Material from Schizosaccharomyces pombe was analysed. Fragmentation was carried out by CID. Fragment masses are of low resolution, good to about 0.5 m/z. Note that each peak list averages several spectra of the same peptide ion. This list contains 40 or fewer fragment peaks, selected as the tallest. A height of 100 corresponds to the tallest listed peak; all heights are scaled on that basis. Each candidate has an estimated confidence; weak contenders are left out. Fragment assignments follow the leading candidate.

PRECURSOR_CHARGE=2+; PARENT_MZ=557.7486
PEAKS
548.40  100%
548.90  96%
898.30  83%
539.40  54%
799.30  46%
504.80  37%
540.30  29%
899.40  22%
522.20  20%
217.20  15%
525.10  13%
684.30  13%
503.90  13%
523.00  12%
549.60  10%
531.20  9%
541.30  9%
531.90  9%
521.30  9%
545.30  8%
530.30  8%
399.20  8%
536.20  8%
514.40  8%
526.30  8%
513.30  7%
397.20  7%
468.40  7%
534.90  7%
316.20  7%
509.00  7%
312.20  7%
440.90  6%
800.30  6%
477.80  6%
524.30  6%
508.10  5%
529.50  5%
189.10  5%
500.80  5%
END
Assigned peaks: y3 +SYK (397.20), y4 +A (468.40), y6 +SE (684.30), y7 +D (799.30), y8 +V (898.30), y9²⁺ +E (514.40), b2 +SE (217.20), b3 +V (316.20), a2 (189.10), parent-H2O²⁺ (548.40), y7+i (800.30), y8+i (899.40)
Peptide: SEVDSEASYK [0.99]
Matched intensity: 43%; Bonds covered: 6 of 9; Species: Schizosaccharomyces pombe; Order not fixed by the main ion series: S5-E6, S8-K10